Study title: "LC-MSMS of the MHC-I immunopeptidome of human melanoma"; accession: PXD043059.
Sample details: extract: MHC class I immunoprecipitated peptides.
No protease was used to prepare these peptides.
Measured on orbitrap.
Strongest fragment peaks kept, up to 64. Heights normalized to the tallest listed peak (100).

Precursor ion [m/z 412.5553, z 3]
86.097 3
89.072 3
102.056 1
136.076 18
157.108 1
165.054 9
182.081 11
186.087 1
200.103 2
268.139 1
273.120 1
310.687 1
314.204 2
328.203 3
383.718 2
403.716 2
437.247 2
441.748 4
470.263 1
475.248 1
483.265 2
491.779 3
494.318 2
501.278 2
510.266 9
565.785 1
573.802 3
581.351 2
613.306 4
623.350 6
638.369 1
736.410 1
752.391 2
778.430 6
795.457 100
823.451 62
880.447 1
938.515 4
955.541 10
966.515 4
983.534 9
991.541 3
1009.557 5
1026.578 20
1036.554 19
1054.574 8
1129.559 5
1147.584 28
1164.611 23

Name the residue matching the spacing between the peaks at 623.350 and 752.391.
A residue mass of 129.043, that of glutamate (E), matches the observed gap of 129.041.

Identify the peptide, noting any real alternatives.
AQRQEIRTAY
Assignment confidence: 0.99

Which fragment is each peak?
1147.584 is y9-NH3, 1164.611 is y9, 1026.578 is a9, 1036.554 is y8, 136.076 is imm. Y, 182.081 is y1, 955.541 is a8, 510.266 is y4, 983.534 is b8, 1054.574 is b9, 623.350 is y5, 441.748 is b7²⁺, 966.515 is b8-NH3, 613.306 is b5, 573.802 is y9-H2O²⁺, 86.097 is imm. L/I, 752.391 is y6, 483.265 is b8-H2O²⁺, 200.103 is b2, 102.056 is imm. E, 880.447 is y7

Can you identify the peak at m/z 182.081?
m/z 182.081 is y1: the last residue (Y), charge 1+.

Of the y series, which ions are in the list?
y1, y4, y5, y6, y7, y8 and y9.